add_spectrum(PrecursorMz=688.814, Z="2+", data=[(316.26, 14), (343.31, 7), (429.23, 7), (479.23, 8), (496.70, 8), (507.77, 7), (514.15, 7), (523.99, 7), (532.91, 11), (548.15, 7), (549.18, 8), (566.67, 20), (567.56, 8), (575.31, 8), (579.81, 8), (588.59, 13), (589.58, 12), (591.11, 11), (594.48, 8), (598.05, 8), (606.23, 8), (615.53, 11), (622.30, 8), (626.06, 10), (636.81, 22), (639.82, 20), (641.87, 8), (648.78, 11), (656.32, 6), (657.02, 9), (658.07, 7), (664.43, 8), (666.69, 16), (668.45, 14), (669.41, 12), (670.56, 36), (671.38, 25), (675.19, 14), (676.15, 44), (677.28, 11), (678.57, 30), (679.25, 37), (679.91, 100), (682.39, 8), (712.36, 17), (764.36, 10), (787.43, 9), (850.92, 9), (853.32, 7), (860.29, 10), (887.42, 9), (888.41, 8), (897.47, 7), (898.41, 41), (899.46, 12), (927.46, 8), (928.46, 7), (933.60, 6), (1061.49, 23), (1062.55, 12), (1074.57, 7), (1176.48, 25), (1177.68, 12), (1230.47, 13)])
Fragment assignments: 682.39 [y_6]; 898.41 [y_8 +SE]; 1061.49 [y_9 +Y]; 1176.48 [y_10 +D]; 316.26 [b_3 +SLD]; 479.23 [b_4 +Y]; 897.47 [b_8]; 1230.47 [b_11 +GYI]; 664.43 [y_6-18]; 579.81 [y_10-18^2]; 548.15 [b_5-18]; 764.36 [b_7-18]; 679.91 [p-18^2]; 899.46 [y_8 13C]; 1062.55 [y_9 13C]; 1177.68 [y_10 13C]
Top hit: SLDYSESN[Deamidated]GYIK (0.95)
Molecular formula: C60H89N13O24; Calculated monoisotopic mass: 1375.6143 Da; Backbone bonds with an ion: 6 of 11; Neutral mass: 1375.613 Da; Order not fixed by the main ion series: S1-L2, S5-E6, S7-N8, G9-I11

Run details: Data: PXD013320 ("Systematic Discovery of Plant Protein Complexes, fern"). Organism of origin: Ceratopteris richardii. Sample details: run type: fraction series; material: frond extract; extract: native extract, size exclusion chromatography. Protease used: trypsin. Source instrument: Orbitrap Fusion. Fragment masses are of low resolution, good to about 0.5 m/z.